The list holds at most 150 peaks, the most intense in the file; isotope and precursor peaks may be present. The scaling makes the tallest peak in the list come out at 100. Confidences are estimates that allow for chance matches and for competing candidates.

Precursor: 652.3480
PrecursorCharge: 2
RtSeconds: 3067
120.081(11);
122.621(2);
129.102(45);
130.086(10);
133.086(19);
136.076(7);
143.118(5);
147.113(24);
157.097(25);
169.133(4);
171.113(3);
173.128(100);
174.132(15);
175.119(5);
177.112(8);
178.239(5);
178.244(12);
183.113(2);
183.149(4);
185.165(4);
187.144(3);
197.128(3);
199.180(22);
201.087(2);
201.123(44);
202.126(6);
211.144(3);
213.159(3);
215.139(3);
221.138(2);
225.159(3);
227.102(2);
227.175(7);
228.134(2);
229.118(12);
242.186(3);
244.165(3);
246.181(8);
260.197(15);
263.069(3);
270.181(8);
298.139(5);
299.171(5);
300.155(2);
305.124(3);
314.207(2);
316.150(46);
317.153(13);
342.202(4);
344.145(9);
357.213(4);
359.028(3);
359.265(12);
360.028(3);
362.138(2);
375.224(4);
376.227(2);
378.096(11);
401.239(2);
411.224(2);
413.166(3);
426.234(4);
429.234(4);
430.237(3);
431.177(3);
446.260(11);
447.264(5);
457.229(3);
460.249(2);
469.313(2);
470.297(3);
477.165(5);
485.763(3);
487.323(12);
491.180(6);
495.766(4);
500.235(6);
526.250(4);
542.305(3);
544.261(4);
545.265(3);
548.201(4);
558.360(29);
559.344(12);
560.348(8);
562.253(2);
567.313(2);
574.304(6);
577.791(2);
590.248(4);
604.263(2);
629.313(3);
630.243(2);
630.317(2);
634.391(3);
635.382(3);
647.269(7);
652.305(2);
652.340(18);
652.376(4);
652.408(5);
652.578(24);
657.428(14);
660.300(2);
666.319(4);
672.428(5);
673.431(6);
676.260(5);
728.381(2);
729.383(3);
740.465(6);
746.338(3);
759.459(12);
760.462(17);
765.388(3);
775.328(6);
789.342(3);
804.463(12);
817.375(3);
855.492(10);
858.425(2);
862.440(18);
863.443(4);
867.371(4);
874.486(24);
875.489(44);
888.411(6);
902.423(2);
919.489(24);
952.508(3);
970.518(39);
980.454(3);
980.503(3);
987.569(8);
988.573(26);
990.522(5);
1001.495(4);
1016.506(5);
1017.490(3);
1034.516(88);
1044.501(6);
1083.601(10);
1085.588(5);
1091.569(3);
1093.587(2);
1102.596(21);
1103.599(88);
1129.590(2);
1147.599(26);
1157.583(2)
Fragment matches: 147.113 (y1), 260.197 (y2), 359.265 (y3), 487.323 (y4), 558.360 (y5), 657.428 (y6), 804.463 (y7), 919.489 (y8), 460.249 (y8²⁺), 1034.516 (y9), 1147.599 (y10), 574.304 (y10²⁺), 157.097 (b1), 270.181 (b2), 500.235 (b4), 647.269 (b5), 746.338 (b6), 817.375 (b7), 1044.501 (b9), 1157.583 (b10), 130.086 (y1-NH3), 469.313 (y4-H2O), 470.297 (y4-NH3), 740.465 (y7-CH4SO), 855.492 (y8-CH4SO), 970.518 (y9-CH4SO), 1016.506 (y9-H2O), 1017.490 (y9-NH3), 1083.601 (y10-CH4SO), 1129.590 (y10-H2O), 542.305 (y10-CH4SO²⁺), 980.503 (b9-CH4SO), 1093.587 (b10-CH4SO), 129.102 (a1), 242.186 (a2), 357.213 (a3), 299.171 (internal-VAQ), 344.145 (internal-IDD), 362.138 (internal-DM(+15.99)V), 378.096 (internal-DDM(+15.99)), 477.165 (internal-DDM(+15.99)V), 491.180 (internal-IDDM(+15.99))
Possible identities:
* (+43.01)-LIDDM(+15.99)VAQVLK: strong
Modifications: carbamylation on the N-terminus and oxidation on M5; Monoisotopic mass: 1302.6853 Da; Precursor mass error: -3.0 ppm; Bond coverage: 10 of 10; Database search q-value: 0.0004; Protein: Isocitrate dehydrogenase [NADP], mitochondrial (IDH2, P48735); Location: 289-299; Species: Homo sapiens; Neutral mass: 1302.681 Da; Order taken from the database: none

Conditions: Material from Homo sapiens was analysed. Sarkosyl fractionation of cortex; soluble tau immunoprecipitated (HJ8.7), insoluble pellet urea-solubilised; trypsin digestion; nanoLC C18, Orbitrap Fusion Lumos, DDA HCD for PTMs and SureQuant PRM with AQUA peptides for isoforms. Conditions of this sample: material: post mortem brain cortex. The sample was digested using trypsin. These are HCD spectra acquired on Orbitrap Fusion Lumos.